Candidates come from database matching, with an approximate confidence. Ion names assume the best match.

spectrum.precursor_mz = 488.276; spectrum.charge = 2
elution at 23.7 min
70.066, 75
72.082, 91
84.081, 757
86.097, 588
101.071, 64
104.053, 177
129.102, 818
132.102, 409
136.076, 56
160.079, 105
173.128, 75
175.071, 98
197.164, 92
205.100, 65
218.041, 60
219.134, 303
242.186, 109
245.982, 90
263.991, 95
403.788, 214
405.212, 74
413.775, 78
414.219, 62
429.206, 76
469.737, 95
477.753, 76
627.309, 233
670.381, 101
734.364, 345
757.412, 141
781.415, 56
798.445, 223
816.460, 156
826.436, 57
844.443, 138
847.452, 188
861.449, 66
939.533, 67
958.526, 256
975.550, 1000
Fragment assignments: 132.10 y(1)+ +L | 219.13 y(2)+ +S | 734.36 y(7)+ | 847.45 y(8)+ +I | 242.19 b(2)+ +KI | 670.38 b(6)+ | 757.41 b(7)+ +S | 844.44 b(8)+ +S | 826.44 b(8)-H2O+ | 414.22 b(8)-NH3++ | 429.21 internal KQGD | 84.08 immonium K-NH3 | 86.10 immonium L/I | 101.07 immonium Q
Proposed sequence: KIKQGDSSL
Confidence: 0.99
Chemical formula: C41H74N12O15 | Calculated mass: 974.5397 Da | Intensity explained: 43% | Cleavages seen: 5 of 8 | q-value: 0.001 | Species: Homo sapiens | Order not fixed by the main ion series: K3-D6

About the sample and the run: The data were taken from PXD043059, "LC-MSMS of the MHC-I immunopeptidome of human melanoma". The sample was sourced from Homo sapiens. The sample: extract: MHC class I immunoprecipitated peptides. No protease digestion was performed before the peptides were measured. Tandem mass spectra were obtained on orbitrap.